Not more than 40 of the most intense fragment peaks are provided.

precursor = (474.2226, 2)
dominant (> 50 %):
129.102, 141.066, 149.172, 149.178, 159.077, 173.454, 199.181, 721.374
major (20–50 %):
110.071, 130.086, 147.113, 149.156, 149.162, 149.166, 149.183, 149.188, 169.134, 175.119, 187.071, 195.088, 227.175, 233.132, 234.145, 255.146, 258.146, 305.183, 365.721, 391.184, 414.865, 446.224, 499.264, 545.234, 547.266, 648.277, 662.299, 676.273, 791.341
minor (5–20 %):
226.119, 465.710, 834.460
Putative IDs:
1. REDSGMPR - 99%
PTMs: none
Molecular formula: C36H62N14O14S
Precursor mass error: +1.7 ppm
Matched intensity: 18%
Backbone bonds with an ion: 6 of 7
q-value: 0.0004
From protein: GTPase HflX (hflX, D5RDR1)
Protein positions: 355-362
Taxon: Fusobacterium nucleatum
Observed mass: 946.431 Da
Order not shown by the fragments: S4-G5
Matched peaks: 175.119 y1 | 255.146 y2-NH3 | 465.710 precursor-NH3++ | 545.234 b5 | 547.266 y5 | 648.277 a6 | 662.299 y6 | 676.273 b6 | 791.341 y7

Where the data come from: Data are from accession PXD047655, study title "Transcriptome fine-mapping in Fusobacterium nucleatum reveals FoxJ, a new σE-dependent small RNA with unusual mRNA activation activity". The sample comes from Fusobacterium nucleatum subsp. nucleatum ATCC 23726. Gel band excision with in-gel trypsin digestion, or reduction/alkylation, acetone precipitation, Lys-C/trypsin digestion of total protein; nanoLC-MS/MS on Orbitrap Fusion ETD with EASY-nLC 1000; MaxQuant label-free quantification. Sample conditions: strain: ATCC 23726; material: cells; genome: NZ_CP028109.1. Proteins were proteolysed with trypsin. Acquisition: HCD on Orbitrap Fusion.